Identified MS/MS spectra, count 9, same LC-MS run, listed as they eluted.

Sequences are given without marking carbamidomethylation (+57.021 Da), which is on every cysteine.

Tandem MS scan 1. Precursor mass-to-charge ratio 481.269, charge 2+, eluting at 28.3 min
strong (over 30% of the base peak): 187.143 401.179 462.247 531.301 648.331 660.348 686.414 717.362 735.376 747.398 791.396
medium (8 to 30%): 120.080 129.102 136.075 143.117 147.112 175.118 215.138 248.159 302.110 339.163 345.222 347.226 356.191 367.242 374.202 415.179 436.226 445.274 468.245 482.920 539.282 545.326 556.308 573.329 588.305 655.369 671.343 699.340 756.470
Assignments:
129.102  y1-18
147.112  y1
187.143  a2
215.138  b2
248.159  y2
347.226  y3
374.202  y6(2+)
401.179  internal-VWD
648.331  y5
747.398  y6
Top candidate: TLVWDVTK 99%
Modifications: none
Chemical formula: C45H72N10O13
Backbone bonds with an ion: 5 of 7

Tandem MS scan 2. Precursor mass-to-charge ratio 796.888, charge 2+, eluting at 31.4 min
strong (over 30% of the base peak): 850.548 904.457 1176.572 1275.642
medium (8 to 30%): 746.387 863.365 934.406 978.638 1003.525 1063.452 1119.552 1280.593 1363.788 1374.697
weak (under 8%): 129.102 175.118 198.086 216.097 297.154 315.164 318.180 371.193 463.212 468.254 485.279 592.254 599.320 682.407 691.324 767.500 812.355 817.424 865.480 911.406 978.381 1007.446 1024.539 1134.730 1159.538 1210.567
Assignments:
129.102  y1-18
318.180  b3
463.212  y4
592.254  y5
691.324  y6
863.365  y8
934.406  y9
1063.452  y10
Top candidate: VAFVLEAGDVENSDK 90%
Modifications: none
Chemical formula: C69H109N17O26
Backbone bonds with an ion: 7 of 14

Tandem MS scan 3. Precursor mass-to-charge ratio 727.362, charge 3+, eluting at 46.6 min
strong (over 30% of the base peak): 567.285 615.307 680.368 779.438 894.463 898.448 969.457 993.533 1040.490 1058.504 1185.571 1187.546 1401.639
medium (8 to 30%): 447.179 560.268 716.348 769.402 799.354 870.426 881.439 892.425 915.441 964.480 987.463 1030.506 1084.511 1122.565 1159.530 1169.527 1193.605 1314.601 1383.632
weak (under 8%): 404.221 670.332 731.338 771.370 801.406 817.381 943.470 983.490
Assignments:
404.221  y3
567.285  y4
680.368  y5
779.438  y6
799.354  b7-18
894.463  y7
969.457  b9-18
987.463  b9
993.533  y8
1030.506  a10
1040.490  b10-18
1058.504  b10
1122.565  y9
1169.527  b11-18
1187.546  b11
1193.605  y10
1383.632  b13-18
1401.639  b13
Top candidate: ESSDLREVAAEVDVLYQTR 99%
Modifications: none
Chemical formula: C92H150N26O35
Backbone bonds with an ion: 8 of 18

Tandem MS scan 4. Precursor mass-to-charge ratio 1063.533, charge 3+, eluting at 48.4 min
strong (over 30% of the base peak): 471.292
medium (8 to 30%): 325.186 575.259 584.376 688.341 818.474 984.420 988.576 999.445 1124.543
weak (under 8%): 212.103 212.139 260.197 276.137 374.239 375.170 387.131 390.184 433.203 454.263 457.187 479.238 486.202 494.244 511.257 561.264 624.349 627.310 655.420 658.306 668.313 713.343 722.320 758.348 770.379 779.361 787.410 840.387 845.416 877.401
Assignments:
212.103  internal-PN
212.139  b2-64
260.197  y2
276.137  b2
325.186  internal-IPN
374.239  y3
390.184  b3
454.263  y4-17
471.292  y4
575.259  b5
584.376  y5
624.349  b6-64
655.420  y6
688.341  b6
770.379  b7-17
787.410  b7
818.474  y7
877.401  b16-17(2+)
988.576  y9
Top candidate: M(+15.99)KNNAIVGNIGHFDNEIDMAGLYAIPNIK 90%
Modifications: oxidation on M1
Chemical formula: C140H222N38O43S2
Backbone bonds with an ion: 12 of 28

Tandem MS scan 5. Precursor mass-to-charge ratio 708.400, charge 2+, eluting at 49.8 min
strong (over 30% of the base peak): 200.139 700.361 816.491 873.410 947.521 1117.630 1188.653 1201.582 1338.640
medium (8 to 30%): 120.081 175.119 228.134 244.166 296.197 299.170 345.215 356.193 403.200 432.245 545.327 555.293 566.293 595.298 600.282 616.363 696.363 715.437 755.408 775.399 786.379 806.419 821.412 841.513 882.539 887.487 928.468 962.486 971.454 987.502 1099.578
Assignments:
200.139  a2
228.134  b2
244.166  y2
299.170  b3
345.215  y3
356.193  b4
403.200  internal-GLMT
432.245  y4
545.327  y5
616.363  y6
715.437  y7
816.491  y8
947.521  y9
1117.630  y11
1188.653  y12
Top candidate: NLAGLMTVALSTPK 99%
Modifications: none
Chemical formula: C62H110N16O19S
Backbone bonds with an ion: 11 of 13

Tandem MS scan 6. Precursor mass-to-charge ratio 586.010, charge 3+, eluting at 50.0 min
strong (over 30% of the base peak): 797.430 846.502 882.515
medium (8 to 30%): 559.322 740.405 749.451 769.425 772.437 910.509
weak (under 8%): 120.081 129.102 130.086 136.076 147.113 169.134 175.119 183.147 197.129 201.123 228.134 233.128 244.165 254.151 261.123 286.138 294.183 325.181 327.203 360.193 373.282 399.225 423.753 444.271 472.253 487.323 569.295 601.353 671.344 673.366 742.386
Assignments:
120.081  immonium F
129.102  y1-18
130.086  y1-17
136.076  immonium Y
147.113  y1
228.134  internal-GGL
233.128  internal-PY-28
244.165  y5(2+)
261.123  internal-PY
327.203  internal-VGGL
360.193  internal-PYV
373.282  y3
399.225  b7(2+)
423.753  y8(2+)
487.323  y5
740.405  b6
749.451  y7
797.430  b7
846.502  y8
882.515  a8
910.509  b8
Top candidate: RPPIFEGIPYVGGLIK 90%
Modifications: none
Chemical formula: C85H134N20O20
Backbone bonds with an ion: 7 of 15

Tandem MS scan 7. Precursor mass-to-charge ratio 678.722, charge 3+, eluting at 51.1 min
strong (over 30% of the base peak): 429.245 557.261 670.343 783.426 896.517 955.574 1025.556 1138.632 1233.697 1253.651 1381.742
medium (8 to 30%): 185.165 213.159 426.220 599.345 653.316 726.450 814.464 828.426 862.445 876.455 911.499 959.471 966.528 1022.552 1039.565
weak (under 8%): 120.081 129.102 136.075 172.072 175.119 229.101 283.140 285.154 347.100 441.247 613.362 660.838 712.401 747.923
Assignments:
175.119  y1
185.165  a2
213.159  b2
426.220  y3
441.247  internal-LVNN
557.261  y4
653.316  y5-17
670.343  y5
747.923  y12(2+)
783.426  y6
896.517  b8
911.499  y15(2+)
1025.556  y8
1138.632  b10
1253.651  y10
1381.742  y11
Top candidate: VLVNNLKDLELLLMHNR 99%
Modifications: none
Chemical formula: C90H156N26O25S
Backbone bonds with an ion: 12 of 16

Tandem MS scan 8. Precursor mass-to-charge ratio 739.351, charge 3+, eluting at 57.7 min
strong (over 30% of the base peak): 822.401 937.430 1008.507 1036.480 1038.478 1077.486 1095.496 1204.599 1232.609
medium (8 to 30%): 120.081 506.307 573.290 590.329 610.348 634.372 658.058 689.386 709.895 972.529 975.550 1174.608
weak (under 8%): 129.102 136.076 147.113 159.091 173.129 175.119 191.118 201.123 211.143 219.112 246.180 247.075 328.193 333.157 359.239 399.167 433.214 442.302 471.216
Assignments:
120.081  immonium F
159.091  immonium W
175.119  y1
191.118  a2
219.112  b2
333.157  internal-FGQ
359.239  y3
506.307  y4
822.401  y7
937.430  y8
1038.478  y9
1077.486  y10-18
1095.496  y10
Top candidate: AFGQGLDFVWGTDSNDFALR 90%
Modifications: none
Chemical formula: C101H142N26O31
Backbone bonds with an ion: 8 of 19

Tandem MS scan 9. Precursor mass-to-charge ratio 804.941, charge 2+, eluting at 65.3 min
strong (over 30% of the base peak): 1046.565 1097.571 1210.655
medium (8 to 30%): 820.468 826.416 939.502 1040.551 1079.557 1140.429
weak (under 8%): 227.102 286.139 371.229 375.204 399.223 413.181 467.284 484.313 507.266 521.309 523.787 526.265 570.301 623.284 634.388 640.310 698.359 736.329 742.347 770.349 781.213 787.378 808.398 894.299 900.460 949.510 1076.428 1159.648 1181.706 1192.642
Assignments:
286.139  b3
371.229  a4
399.223  b4
570.301  y4
698.359  y5
826.416  y6
939.502  y7
1040.551  y8
1079.557  y9-18
1097.571  y9
1192.642  y10-18
1210.655  y10
Top candidate: LGDLIGTLQQFFTR 99%
Modifications: none
Chemical formula: C74H117N19O21
Backbone bonds with an ion: 8 of 13

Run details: The sample was taken from Polytomella sp. SAG 198.80. Sample details: strain: SAG 198.80; material: cells; medium: HAP medium with acetate (1 gC/L); time: exponential growth phase. Protease used: trypsin. The instrument in this experiment was Q Exactive HF.